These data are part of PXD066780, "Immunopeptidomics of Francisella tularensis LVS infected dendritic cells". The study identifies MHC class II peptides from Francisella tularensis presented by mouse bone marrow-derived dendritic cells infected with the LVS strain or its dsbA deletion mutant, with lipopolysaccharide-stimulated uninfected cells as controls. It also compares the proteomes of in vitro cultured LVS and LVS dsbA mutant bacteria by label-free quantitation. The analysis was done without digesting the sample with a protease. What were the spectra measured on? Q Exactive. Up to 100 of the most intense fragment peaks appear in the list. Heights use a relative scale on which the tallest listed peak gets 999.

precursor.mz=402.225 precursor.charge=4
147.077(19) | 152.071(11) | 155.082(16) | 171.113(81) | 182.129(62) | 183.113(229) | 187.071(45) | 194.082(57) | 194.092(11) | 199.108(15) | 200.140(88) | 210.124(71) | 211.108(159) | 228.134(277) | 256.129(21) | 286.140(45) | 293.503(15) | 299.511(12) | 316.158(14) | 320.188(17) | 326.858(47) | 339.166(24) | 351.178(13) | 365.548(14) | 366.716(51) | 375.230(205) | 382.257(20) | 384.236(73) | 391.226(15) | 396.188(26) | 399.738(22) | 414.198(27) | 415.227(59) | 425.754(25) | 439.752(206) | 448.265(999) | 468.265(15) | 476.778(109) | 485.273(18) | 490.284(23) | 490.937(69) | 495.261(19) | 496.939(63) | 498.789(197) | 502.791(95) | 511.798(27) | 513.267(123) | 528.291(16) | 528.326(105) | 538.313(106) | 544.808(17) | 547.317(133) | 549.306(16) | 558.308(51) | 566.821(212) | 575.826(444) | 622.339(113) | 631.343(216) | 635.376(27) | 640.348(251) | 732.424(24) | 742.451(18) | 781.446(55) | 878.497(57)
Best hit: VQVEGPTPNRPRKQ [secure, 99%]
Mods: none
Theoretical neutral mass: 1604.8747 Da
Cleavages seen: 9 of 13
Neutral mass: 1604.871 Da
Residues the ladder does not order: V1-Q2, N9-R10, P11-K13
Assignments: 147.077: y1, 155.082: GP internal, 171.113: PT-28 internal, 187.071: EG internal, 199.108: PT internal, 200.140: a2, 210.124: b2-18, 211.108: b2-17, 228.134: b2, 256.129: GPT internal, 286.140: VEG internal, 382.257: PRK internal, 391.226: y6-17(2+), 399.738: y6(2+), 414.198: QVEG internal, 439.752: y7-17(2+), 448.265: y7(2+), 485.273: a5, 495.261: b5-18, 498.789: y8(2+), 513.267: b5, 528.326: y4, 538.313: y9-18(2+), 547.317: y9(2+), 566.821: y10-18(2+), 575.826: y10(2+), 631.343: y11-18(2+), 640.348: y11(2+), 781.446: y6-17, 878.497: y7-17